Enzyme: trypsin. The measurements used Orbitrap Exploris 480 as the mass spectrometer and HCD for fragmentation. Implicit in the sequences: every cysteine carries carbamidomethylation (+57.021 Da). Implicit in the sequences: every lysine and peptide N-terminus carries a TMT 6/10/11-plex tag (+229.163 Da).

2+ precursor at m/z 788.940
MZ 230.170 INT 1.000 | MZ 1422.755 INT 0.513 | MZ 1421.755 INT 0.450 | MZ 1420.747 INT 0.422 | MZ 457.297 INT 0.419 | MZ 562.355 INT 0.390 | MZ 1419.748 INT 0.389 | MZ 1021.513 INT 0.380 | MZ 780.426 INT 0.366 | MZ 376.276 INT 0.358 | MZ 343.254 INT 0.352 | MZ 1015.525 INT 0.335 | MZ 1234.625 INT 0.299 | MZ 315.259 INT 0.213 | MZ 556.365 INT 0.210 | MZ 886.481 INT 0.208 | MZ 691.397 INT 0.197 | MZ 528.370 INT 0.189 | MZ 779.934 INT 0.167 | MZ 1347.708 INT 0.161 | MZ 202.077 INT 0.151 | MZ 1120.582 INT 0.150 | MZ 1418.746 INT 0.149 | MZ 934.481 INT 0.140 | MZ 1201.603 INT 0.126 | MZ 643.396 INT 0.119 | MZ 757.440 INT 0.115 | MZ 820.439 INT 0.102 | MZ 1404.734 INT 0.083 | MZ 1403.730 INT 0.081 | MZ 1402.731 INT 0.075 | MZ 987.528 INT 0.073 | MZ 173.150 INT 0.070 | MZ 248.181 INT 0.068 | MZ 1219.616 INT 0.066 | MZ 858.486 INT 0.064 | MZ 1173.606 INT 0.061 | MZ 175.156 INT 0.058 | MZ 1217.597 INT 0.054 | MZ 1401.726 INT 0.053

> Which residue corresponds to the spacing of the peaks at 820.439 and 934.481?
Observed 114.042, residue mass 114.043, matched to asparagine (N).

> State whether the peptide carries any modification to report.
None to report.

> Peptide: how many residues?
Residue count: 9.

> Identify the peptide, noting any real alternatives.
{"LNVSNEEWK": "99%"}

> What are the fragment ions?
  376.276 y1
  562.355 y2
  691.397 y3
  820.439 y4
  934.481 y5
  1021.513 y6
  1120.582 y7
  1234.625 y8
  343.254 b1
  457.297 b2
  556.365 b3
  643.396 b4
  757.440 b5
  886.481 b6
  1015.525 b7
  1201.603 b8
  1217.597 y8-NH3
  315.259 a1
  528.370 a3
  858.486 a6
  987.528 a7
  1173.606 a8
  779.934 p-H2O++
  780.426 p-NH3++
  230.170 whole tag

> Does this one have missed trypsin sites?
None were missed.